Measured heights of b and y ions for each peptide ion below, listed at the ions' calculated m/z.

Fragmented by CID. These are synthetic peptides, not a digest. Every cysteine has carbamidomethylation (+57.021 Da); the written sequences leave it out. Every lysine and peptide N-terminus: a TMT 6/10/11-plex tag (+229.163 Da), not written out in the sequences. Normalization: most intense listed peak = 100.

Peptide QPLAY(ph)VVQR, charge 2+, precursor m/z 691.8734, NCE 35
x=303.178 y=6 <y2>
x=358.229 y=49 <b1>
x=402.246 y=3 <y3>
x=455.282 y=1 <b2>
x=464.736 y=5 <y7^2>
x=501.314 y=3 <y4>
x=513.263 y=2 <y8^2>
x=568.366 y=9 <b3>
x=639.403 y=7 <b4>
x=744.344 y=4 <y5>
x=815.381 y=9 <y6>
x=882.432 y=6 <b5>
x=928.465 y=4 <y7>
x=981.501 y=10 <b6>
x=1025.518 y=100 <y8>
x=1080.569 y=14 <b7>
x=1208.628 y=13 <b8>

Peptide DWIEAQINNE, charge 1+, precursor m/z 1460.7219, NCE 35
x=531.276 y=17 <b2>
x=644.361 y=23 <b3>
x=773.403 y=54 <b4>
x=817.369 y=1 <y7>
x=844.440 y=41 <b5>
x=972.499 y=100 <b6>
x=1085.583 y=59 <b7>
x=1116.532 y=4 <y9>
x=1199.626 y=28 <b8>
x=1313.669 y=30 <b9>

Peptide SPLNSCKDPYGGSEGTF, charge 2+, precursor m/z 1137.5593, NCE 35
x=453.198 y=1 <y4>
x=527.339 y=3 <b3>
x=641.382 y=4 <b4>
x=654.273 y=3 <y7>
x=680.868 y=39 <b8^2>
x=728.414 y=3 <b5>
x=729.395 y=2 <b9^2>
x=810.926 y=8 <b10^2>
x=817.336 y=3 <y8>
x=839.437 y=5 <b11^2>
x=867.948 y=7 <b12^2>
x=888.445 y=5 <b6>
x=911.464 y=7 <b13^2>
x=914.389 y=57 <y9>
x=975.985 y=31 <b14^2>
x=979.462 y=8 <y16^2>
x=1004.496 y=13 <b15^2>
x=1029.416 y=4 <y10>
x=1055.020 y=19 <b16^2>
x=1245.703 y=7 <b7>
x=1360.729 y=100 <b8>
x=1386.674 y=3 <y11>
x=1457.782 y=1 <b9>
x=1546.704 y=2 <y12>
x=1620.846 y=3 <b10>
x=1633.737 y=4 <y13>
x=1747.780 y=2 <y14>
x=1957.916 y=8 <y16>

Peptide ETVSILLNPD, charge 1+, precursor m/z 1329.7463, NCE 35
x=460.260 y=2 <b2>
x=559.329 y=4 <b3>
x=646.361 y=6 <b4>
x=759.445 y=16 <b5>
x=872.529 y=33 <b6>
x=985.613 y=42 <b7>
x=1099.656 y=100 <b8>
x=1196.709 y=6 <b9>

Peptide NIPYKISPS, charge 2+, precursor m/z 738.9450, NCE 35
x=344.213 y=27 <b1>
x=457.297 y=26 <b2>
x=537.839 y=29 <b5^2>
x=594.381 y=45 <b6^2>
x=637.897 y=100 <b7^2>
x=686.424 y=10 <b8^2>
x=717.413 y=6 <b4>
x=760.477 y=4 <y5>
x=923.540 y=2 <y6>
x=1020.593 y=57 <y7>
x=1074.671 y=2 <b5>
x=1133.677 y=6 <y8>
x=1187.755 y=2 <b6>
x=1274.787 y=3 <b7>